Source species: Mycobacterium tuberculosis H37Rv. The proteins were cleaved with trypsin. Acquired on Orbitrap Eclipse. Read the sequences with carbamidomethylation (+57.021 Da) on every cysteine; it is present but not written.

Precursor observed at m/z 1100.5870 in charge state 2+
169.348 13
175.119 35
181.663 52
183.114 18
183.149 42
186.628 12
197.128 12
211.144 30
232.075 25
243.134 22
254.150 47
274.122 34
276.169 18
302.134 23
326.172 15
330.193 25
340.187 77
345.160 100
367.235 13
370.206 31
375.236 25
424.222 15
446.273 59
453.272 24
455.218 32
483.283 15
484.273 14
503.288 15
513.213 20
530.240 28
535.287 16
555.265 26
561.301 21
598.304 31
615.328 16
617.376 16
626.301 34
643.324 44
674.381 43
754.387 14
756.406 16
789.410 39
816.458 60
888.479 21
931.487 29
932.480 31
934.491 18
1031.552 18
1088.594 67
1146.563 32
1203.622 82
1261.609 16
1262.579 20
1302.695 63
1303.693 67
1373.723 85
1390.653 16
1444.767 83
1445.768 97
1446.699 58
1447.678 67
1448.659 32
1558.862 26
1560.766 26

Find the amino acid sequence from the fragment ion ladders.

Given a precursor m/z of 1100.5870 and a charge of 2+, the neutral mass equals 2199.159 Da.

y fragments, read from the C-terminus, starting with one water and one proton (19.018):
y1 175.119: +156.101 = R
y2 276.169: +101.050 = T
y3 375.236: +99.067 = V
y4 446.273: +71.037 = A
y5 561.301: +115.028 = D
y6 674.381: +113.080 = L/I
y7 789.410: +115.029 = D
y8 888.479: +99.069 = V
y10 1088.594: +200.115 = perhaps L/I + S, or T + V (order unknown)
y11 1203.622: +115.028 = D
y12 1302.695: +99.073 = V
y13 1373.723: +71.028 = A
y14 1444.767: +71.044 = A
From the last y ion to the intact peptide (MH+): 755.40 = a gap, left open

b series, N-terminal residue first, counted from a proton (1.007):
b2 274.122: +273.115 = perhaps C(+57.02) + L/I, or S + W (order unknown)
b3 345.160: +71.038 = A
b ion 643.324: +298.164 = a gap, left open
b ion 756.406: +113.082 = L/I

The steps fix (273.115 Da)A(298.164 Da)LAAVD(200.115 Da)VDLDAVTR, where a mass stands for residues that they leave open. Each L may be isoleucine.

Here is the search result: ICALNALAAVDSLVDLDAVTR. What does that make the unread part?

Gap 273.115 -> IC[+57.0215] (273.115)
Gap 298.164 -> LNA (298.164)
Gap 200.115 -> SL (200.116)
Calculated mass 2199.157 Da; observed 2199.159 Da.

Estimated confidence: secure
Peak labels:
175.119,y1
232.075,CA internal
274.122,b2
276.169,y2
302.134,VDS internal
345.160,b3
370.206,ALNA internal
375.236,y3
446.273,y4
555.265,b5-NH3
561.301,y5
615.328,a6
626.301,b6-NH3
643.324,b6
674.381,y6
756.406,b7
789.410,y7
888.479,y8
1088.594,y10
1203.622,y11
1302.695,y12
1303.693,y12 13C
1373.723,y13
1444.767,y14
1445.768,y14 13C